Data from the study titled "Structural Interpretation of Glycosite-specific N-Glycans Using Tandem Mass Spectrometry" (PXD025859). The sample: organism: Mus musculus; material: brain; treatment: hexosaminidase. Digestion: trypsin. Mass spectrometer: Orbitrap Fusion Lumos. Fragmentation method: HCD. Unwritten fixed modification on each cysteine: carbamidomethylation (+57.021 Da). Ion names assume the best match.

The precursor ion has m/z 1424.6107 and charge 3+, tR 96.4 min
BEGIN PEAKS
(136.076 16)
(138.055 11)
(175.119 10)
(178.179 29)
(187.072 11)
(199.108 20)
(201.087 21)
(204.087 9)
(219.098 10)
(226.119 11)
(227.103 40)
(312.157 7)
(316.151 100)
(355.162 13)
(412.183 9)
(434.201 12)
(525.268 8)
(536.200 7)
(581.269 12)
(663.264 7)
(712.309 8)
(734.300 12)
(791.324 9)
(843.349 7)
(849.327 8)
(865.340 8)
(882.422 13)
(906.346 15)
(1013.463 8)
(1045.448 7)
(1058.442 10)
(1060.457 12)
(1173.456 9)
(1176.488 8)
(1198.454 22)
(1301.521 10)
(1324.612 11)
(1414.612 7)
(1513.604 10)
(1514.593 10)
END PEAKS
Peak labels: 175.119 -> y1, 434.201 -> y4, 581.269 -> y5, 712.309 -> y6, 843.349 -> y7, 1058.442 -> y9, 1301.521 -> y11, 1414.612 -> y12, 187.072 -> b2
Rank 1: EGVMEFLLANHPLDCPICDQGGECDLQDQSMMFGSDR
ID confidence: probable, 90%
Runners-up: nothing close
Formula: C176H271N49O63S6
Error: +6.3 ppm
Intensity explained: 15%
Bond coverage: 9 of 36
Order taken from the database: E1-G2, V3-D25, Q27-D28, Q29-S30, G34-D36